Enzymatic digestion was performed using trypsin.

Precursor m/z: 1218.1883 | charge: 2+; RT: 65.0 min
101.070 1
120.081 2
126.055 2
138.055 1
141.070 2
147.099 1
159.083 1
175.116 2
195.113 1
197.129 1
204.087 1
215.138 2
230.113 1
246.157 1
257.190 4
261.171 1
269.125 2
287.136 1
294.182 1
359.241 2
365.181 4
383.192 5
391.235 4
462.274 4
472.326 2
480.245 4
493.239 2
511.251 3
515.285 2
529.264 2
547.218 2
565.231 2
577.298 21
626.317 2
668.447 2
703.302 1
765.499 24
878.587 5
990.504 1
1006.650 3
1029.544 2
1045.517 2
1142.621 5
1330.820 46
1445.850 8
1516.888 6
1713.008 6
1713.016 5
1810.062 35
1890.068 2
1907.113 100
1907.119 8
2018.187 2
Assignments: [(101.070, "imm. Q"), (195.113, "internal PP"), (197.129, "internal PV"), (215.138, "a2+"), (230.113, "internal TQ"), (246.157, "y2+"), (269.125, "internal GTQ-H2O"), (287.136, "internal GTQ"), (294.182, "internal PPV"), (359.241, "y3+"), (383.192, "b4-H2O+"), (391.235, "internal PPPV"), (462.274, "internal PPPVA"), (472.326, "y4+"), (480.245, "internal PPVAD"), (511.251, "b5-H2O+"), (529.264, "b5+"), (577.298, "internal PPPVAD"), (626.317, "b6+"), (668.447, "y6+"), (765.499, "y7+"), (878.587, "y8+"), (1006.650, "y9+"), (1330.820, "y12+"), (1445.850, "y13+"), (1516.888, "y14+"), (1713.008, "y16+"), (1810.062, "y17+"), (1907.113, "y18+")]
Peptide: ELGTQPPPVADPNLQLPPVILAR - almost certain, 99%
Chemical formula: C111H183N29O32
Mass error: +1.5 ppm
Order not fixed by the main ion series: E1-Q5, P8-V9, P12-L14, P18-V19, A22-R23